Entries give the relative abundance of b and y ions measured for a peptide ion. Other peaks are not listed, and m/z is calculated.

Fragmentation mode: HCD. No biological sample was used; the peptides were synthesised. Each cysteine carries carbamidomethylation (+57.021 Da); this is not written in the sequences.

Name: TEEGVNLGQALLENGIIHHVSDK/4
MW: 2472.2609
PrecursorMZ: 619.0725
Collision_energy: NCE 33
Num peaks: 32
147.113 407 y1
231.098 748 b2
262.140 114 y2
349.172 655 y3
360.140 171 b3
361.683 98 y6^2
417.162 220 b4
448.240 360 y4
503.277 135 y9^2
516.230 383 b5
560.299 471 y10^2
585.299 600 y5
624.820 600 y11^2
630.273 960 b6
681.362 999 y12^2
722.358 859 y6
737.904 551 y13^2
743.357 312 b7
773.423 698 y14^2
800.378 79 b8
835.442 713 y7
837.452 164 y15^2
865.963 373 y16^2
922.505 284 y17^2
928.437 168 b9
948.526 117 y8
999.474 229 b10
1005.548 395 y9
1112.558 74 b11
1119.591 559 y10
1248.633 478 y11
1361.717 194 y12

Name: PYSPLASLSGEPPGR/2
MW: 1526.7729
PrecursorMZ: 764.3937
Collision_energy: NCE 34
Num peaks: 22
175.119 165 y1
232.140 22 y2
261.123 455 b2
329.193 59 y3
348.155 472 b3
426.246 922 y4
445.208 42 b4
555.289 49 y5
558.292 52 b5
590.820 125 y12^2
612.310 189 y6
629.329 43 b6
634.336 21 y13^2
699.342 498 y7
716.361 32 b7
812.426 223 y8
899.458 648 y9
970.495 638 y10
1083.579 222 y11
1180.632 999 y12
1267.664 616 y13
1430.727 147 y14

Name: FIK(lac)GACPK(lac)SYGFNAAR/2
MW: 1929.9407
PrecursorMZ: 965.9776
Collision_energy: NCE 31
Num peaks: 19
175.119 186 y1
246.156 95 y2
261.160 92 b2
317.193 26 y3
431.236 86 y4
461.276 310 b3
518.297 91 b4
523.771 5 b8^2
578.305 47 y5
589.334 82 b5
591.799 111 y10^2
635.326 223 y6
798.389 105 y7
885.421 267 y8
1085.537 65 y9
1133.566 4 b9
1182.590 999 y10
1413.658 9 y12
1470.679 167 y13